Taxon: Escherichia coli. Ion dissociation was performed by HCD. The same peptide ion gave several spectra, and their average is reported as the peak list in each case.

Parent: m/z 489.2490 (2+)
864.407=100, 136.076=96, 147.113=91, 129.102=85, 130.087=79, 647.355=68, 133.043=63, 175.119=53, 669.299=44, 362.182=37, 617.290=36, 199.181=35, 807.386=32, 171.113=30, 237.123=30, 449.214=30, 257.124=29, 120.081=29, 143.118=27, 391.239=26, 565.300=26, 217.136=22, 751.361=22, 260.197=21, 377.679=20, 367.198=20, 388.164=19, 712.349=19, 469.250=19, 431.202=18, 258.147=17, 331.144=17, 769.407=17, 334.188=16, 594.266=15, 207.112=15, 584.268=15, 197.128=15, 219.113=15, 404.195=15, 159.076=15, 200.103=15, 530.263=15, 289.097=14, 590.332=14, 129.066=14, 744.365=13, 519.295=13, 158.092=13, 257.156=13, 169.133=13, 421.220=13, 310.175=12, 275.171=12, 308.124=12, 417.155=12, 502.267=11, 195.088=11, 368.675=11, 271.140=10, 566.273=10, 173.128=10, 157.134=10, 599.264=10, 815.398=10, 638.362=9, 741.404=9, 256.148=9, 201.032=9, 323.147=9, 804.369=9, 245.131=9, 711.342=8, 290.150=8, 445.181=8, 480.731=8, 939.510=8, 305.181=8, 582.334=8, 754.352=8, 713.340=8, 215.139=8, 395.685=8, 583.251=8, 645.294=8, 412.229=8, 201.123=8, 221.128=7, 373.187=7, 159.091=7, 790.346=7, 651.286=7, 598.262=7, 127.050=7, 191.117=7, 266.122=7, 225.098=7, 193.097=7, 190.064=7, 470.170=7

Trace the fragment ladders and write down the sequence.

A precursor at m/z 489.2490 with charge 2+ means a neutral mass of 976.483 Da.

y ladder (C-terminus first), start = water + proton (19.018):
y1 147.113: +128.095 = K
y2 260.197: +113.084 = L/I
y3 391.239: +131.042 = M
y4 519.295: +128.056 = Q
y5 590.332: +71.037 = A
y6 647.355: +57.023 = G
y 807.386: +160.031 = a gap consistent with C + G
y 864.407: +57.021 = G
How far from the last y ion to MH+? 113.08 = L/I

b-ion series, N-terminus onward, starting at 1.007 (a proton):
b2 171.113: +170.106 = a gap consistent with A + V, or G + L/I
b 331.144: +160.031 = a gap consistent with C + G
b 388.164: +57.020 = G

So far the sequence reads LG<160.031>GAQMLK, with masses in place of the unread parts. L stands for leucine or isoleucine, which have the same mass.

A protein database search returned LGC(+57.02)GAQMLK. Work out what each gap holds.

160.031: C(+57.02), 160.031 by calculation
Whole peptide: calculated 976.483 Da, measured 976.483.

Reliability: firm, 99%
Fragment annotation: y1 at 147.113; y2 at 260.197; y3 at 391.239; y4 at 519.295; y5 at 590.332; y6 at 647.355; y7 at 807.386; y7^2+ at 404.195; y8 at 864.407; b2 at 171.113; b3 at 331.144; b4 at 388.164; y1-H2O at 129.102; y1-NH3 at 130.087; y4-NH3 at 502.267; y7-NH3^2+ at 395.685; a2 at 143.118; precursor-NH3^2+ at 480.731; int. GAQ at 257.124; int. C(+57.02)GA at 289.097; int. QML at 373.187; int. C(+57.02)GAQ at 417.155; C(cam) immonium at 133.043